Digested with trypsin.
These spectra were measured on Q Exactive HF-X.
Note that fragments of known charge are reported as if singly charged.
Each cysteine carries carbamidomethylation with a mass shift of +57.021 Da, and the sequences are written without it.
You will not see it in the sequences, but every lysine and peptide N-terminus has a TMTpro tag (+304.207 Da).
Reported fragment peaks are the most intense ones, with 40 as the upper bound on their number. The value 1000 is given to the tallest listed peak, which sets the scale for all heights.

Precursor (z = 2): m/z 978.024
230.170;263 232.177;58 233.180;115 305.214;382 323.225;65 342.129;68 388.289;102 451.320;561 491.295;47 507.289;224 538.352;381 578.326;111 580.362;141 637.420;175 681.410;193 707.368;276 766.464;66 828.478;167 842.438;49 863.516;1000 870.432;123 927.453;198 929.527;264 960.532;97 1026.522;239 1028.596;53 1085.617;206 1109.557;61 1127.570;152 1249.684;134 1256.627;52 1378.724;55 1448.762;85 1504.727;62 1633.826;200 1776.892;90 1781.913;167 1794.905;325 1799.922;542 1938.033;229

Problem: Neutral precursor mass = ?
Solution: By the relation M = (m/z − 1.00728) × 2, M is 1954.033 Da.

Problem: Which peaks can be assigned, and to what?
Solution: {"y1": 451.32, "y2": 580.36, "y3": 681.41, "y4": 828.48, "y5": 929.53, "y6": 1028.60, "y7": 1085.62, "y10": 1448.76, "b1": 507.29, "b2": 578.33, "b3": 707.37, "b4": 870.43, "b5": 927.45, "b6": 1026.52, "b7": 1127.57, "b10": 1504.73, "b7-H2O": 1109.56, "b8-H2O": 1256.63, "a4": 842.44, "tag ion": 305.21}

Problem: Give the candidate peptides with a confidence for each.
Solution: {"W(+15.99)AEYGVTFTEK": "very likely"}

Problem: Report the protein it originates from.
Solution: Non-selective voltage-gated ion channel VDAC2 (VDAC2, A0A9F2WI89), residues 78 to 88.

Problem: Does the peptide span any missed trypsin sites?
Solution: No.

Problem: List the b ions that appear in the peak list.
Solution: b1, b2, b3, b4, b5, b6, b7 and b10.